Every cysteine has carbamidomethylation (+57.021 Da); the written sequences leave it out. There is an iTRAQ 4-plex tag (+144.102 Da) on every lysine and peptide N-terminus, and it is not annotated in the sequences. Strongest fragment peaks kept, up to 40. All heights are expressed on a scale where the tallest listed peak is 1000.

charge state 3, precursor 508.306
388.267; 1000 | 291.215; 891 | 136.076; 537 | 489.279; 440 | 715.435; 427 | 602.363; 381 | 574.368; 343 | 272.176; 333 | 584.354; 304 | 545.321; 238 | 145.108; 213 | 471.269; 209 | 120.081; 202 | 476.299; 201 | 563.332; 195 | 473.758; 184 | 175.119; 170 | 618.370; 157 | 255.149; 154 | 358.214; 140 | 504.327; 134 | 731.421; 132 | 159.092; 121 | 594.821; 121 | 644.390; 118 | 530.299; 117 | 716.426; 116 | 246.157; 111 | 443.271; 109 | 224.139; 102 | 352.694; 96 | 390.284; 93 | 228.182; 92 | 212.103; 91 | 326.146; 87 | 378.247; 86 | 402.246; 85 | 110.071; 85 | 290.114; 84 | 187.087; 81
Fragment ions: 136.076 -> immonium Y; 145.108 -> cleaved tag; 291.215 -> y1; 388.267 -> y2; 402.246 -> b3; 471.269 -> b4-H2O; 489.279 -> b4; 574.368 -> a5; 584.354 -> b5-H2O; 602.363 -> b5
Candidates, best first:
* GLSSLLYGSIPK, probability 99%
Molecular formula: C65[13C]6H119N15[15N]2O19
Explained intensity: 50%
Source protein: Tricarboxylate transport protein, mitochondrial (Slc25a1, Q8JZU2)
Order taken from the database: G1-S3, L6-I10

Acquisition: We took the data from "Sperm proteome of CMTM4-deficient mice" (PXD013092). Sample: Mus musculus. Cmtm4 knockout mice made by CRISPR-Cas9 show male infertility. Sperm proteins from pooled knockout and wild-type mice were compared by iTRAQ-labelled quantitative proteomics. Sample conditions: material: sperm; itraq mix: Cmtm4 knockout and wild type. The peptides come from proteins digested with trypsin. Spectra from Q Exactive.